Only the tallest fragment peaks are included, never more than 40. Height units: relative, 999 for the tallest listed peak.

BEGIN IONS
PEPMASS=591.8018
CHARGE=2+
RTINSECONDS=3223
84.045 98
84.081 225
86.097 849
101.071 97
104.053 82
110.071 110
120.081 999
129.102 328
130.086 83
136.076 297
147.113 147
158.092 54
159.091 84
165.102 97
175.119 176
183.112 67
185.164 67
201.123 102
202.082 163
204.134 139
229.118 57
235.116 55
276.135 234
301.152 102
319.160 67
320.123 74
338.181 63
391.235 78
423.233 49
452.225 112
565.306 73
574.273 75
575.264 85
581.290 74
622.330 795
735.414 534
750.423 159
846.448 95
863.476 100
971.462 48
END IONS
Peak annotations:
175.119: y1
338.181: y2
452.225: y3
565.306: y4
622.330: y5
735.414: y6
863.476: y7
320.123: b3
158.092: y1-NH3
846.448: y7-NH3
276.135: int(FQ)
84.045: imm. Q-NH3
86.097: imm. L/I
101.071: imm. Q
120.081: imm. F
136.076: imm. Y
Best hit: GDFQLGLNYR (prob. 99%)
Modified residues: none
Theoretical neutral mass: 1181.5829 Da
Precursor error: +5.2 ppm
Intensity explained: 65%
Neutral mass: 1181.589 Da

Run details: The sample was taken from Maribacter sp. MAR_2009_72. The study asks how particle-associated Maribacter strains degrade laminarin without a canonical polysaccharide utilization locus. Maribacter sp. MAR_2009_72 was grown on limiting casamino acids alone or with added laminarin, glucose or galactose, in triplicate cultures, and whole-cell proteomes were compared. Conditions of this sample: strain: MAR_2009_72 (DSM 29384); material: cells; medium: HaHa_100V with 0.3 g/L casamino acids; treatment: galactose; dose: 2 g/L; time: harvest at OD600 0.25. For digestion, trypsin was used. These are HCD spectra acquired on Q Exactive HF.